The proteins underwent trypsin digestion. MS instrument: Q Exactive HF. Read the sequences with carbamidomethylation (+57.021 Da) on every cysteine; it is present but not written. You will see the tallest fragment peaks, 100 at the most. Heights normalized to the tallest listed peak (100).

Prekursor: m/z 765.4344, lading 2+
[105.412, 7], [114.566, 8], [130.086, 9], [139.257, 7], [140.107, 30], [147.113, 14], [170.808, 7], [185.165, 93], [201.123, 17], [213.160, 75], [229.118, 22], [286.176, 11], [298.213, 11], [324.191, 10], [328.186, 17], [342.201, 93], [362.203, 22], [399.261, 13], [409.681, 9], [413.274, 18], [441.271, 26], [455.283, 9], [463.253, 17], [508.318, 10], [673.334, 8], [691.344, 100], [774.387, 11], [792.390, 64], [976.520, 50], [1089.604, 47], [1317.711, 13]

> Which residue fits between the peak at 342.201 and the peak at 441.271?
The distance between the peaks is 99.070, which fits the residue mass of valine (V), 99.068.

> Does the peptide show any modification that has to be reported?
Yes, it bears propionylation on K6.

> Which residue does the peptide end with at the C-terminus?
The residue is lysine (K).

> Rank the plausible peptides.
{"LVEVIK[Propionyl]TPMTSQK": 0.90}

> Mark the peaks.
m/z 130.09: y1-NH3
m/z 147.11: y1
m/z 185.17: a2
m/z 201.12: internal VE-CO
m/z 213.16: b2
m/z 229.12: internal VE
m/z 286.18: internal K[Propionyl]T
m/z 298.21: internal IK[Propionyl]
m/z 324.19: b3-H2O
m/z 328.19: internal VEV
m/z 342.20: b3
m/z 362.20: y3
m/z 399.26: internal IK[Propionyl]T
m/z 413.27: a4
m/z 441.27: b4
m/z 463.25: y4
m/z 673.33: y6-H2O
m/z 691.34: y6
m/z 774.39: y7-H2O
m/z 792.39: y7
m/z 976.52: y8
m/z 1089.60: y9
m/z 1317.71: y11

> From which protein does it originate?
Hydroxyacyl-coenzyme A dehydrogenase, mitochondrial (Hadh, Q61425), residues 180 to 192.

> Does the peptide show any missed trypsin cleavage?
Missed sites: 0.

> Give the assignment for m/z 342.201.
The signal at m/z 342.201 is annotated b3: the first 3 residues (LVE), charge 1+.

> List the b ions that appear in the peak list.
b2, b3 and b4.